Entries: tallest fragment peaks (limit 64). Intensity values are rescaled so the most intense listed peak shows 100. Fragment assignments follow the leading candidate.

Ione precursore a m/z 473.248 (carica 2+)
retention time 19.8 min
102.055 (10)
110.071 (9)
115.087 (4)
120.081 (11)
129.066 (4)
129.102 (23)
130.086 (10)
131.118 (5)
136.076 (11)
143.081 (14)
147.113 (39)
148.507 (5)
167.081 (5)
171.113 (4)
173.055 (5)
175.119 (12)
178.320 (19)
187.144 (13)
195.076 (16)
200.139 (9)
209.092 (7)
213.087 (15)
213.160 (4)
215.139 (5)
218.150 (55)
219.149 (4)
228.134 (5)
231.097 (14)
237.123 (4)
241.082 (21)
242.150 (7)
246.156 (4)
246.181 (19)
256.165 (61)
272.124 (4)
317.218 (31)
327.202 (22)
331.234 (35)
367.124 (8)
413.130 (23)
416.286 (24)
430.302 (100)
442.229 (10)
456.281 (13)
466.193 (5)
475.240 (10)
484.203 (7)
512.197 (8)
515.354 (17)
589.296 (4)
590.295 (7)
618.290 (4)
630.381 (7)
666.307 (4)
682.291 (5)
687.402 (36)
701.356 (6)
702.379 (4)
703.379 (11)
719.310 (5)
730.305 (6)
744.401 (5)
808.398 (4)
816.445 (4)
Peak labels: 147.113 is y1, 687.402 is y7, 317.218 is y3, 416.286 is y4, 129.102 is y1-H2O, 413.130 is b4-H2O, 241.082 is b2-H2O, 246.181 is y2, 515.354 is y5, 231.097 is a2, 130.086 is y1-NH3, 102.055 is a1, 512.197 is b5-H2O, 630.381 is y6, 272.124 is internal GDV, 816.445 is y8
Likeliest peptide: EEGDVVAVK (high, 99%)
Modifications: none
Chemical formula: C40H68N10O16
Explained intensity: 33%
Cleavages seen: 8 of 8
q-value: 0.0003
Precursor neutral mass: 944.481 Da

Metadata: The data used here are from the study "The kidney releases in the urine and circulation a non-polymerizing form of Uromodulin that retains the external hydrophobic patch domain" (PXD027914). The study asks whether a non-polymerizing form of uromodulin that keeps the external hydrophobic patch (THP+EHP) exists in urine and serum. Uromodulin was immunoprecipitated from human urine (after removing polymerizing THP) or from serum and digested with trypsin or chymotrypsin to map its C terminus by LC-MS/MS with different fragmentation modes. Recorded for this sample: organism: Homo sapiens; method: Orbitrap Fusion Lumos, trypsin digest, EThcD. Enzyme used for proteolysis: trypsin. MS/MS fragmentation: HCD.